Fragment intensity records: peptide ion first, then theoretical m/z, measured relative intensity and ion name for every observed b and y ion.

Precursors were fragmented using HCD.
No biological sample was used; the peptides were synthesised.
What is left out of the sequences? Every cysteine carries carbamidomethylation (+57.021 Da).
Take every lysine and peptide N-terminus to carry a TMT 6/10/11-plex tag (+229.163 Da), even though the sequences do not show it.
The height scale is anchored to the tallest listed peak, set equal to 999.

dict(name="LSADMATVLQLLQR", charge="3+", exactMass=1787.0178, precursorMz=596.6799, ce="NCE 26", mz_array=[175.119, 303.178, 385.748, 416.262, 435.282, 485.806, 529.346, 616.350, 657.404, 747.391, 770.488, 818.428, 869.557, 919.476, 970.604, 1018.544, 1131.628], intensity_array=[180, 350, 110, 410, 50, 50, 440, 340, 819, 390, 999, 360, 220, 300, 210, 220, 100], ion=["y1", "y2", "y6^2+", "y3", "y7^2+", "y8^2+", "y4", "b4", "y5", "b5", "y6", "b6", "y7", "b7", "y8", "b8", "b9"])

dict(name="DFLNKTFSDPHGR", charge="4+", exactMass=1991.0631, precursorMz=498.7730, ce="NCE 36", mz_array=[175.119, 185.103, 232.140, 233.630, 345.197, 369.199, 466.252, 492.266, 538.829, 581.279, 589.353, 605.350, 637.346, 662.887, 668.311, 694.368, 706.403, 719.393, 763.916, 815.379, 916.427], intensity_array=[260, 420, 350, 999, 200, 689, 849, 539, 430, 20, 310, 260, 20, 90, 130, 20, 60, 70, 969, 70, 30], ion=["y1", "y3^2+", "y2", "y4^2+", "b1", "y3", "y4", "b2", "b5^2+", "y5", "b6^2+", "b3", "y9^2+", "b7^2+", "y6", "y10^2+", "b8^2+", "b4", "b9^2+", "y7", "y8"])

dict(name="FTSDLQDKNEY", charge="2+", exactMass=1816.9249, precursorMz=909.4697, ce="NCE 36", mz_array=[182.081, 377.239, 478.286, 565.318, 680.345, 697.390, 754.411, 782.425, 793.429, 818.933, 897.452, 921.488, 1025.510, 1036.515, 1138.594, 1253.621, 1340.653, 1441.701], intensity_array=[10, 629, 240, 190, 999, 90, 170, 539, 190, 200, 160, 160, 80, 380, 180, 40, 60, 120], ion=["y1", "b1", "b2", "b3", "b4", "b8^2+", "b9^2+", "y4", "b5", "b10^2+", "y5", "b6", "y6", "b7", "y7", "y8", "y9", "y10"])

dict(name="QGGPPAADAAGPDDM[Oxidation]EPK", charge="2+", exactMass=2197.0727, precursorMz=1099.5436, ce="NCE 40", mz_array=[358.229, 376.276, 415.250, 472.272, 473.328, 569.324, 602.371, 666.377, 737.414, 749.406, 808.451, 864.433, 923.478, 994.516, 1065.553, 1122.574, 1133.535, 1275.609, 1334.654, 1449.681], intensity_array=[280, 150, 210, 410, 999, 150, 60, 20, 150, 30, 90, 20, 390, 140, 110, 70, 10, 10, 40, 50], ion=["b1", "y1", "b2", "b3", "y2", "b4", "y3", "b5", "b6", "y4", "b7", "y5", "b8", "b9", "b10", "b11", "y8", "y10", "b13", "b14"])

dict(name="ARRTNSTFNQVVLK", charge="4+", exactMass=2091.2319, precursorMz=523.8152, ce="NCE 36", mz_array=[245.184, 376.276, 388.554, 426.569, 469.255, 489.360, 502.278, 508.794, 582.328, 588.428, 639.349, 687.497, 703.379, 740.422, 752.913, 802.447], intensity_array=[10, 669, 20, 220, 599, 999, 40, 30, 80, 779, 659, 70, 889, 10, 210, 40], ion=["y2^2+", "y1", "b8^3+", "b9^3+", "b10^3+", "y2", "b11^3+", "b7^2+", "b8^2+", "y3", "b9^2+", "y4", "b10^2+", "y11^2+", "b11^2+", "b12^2+"])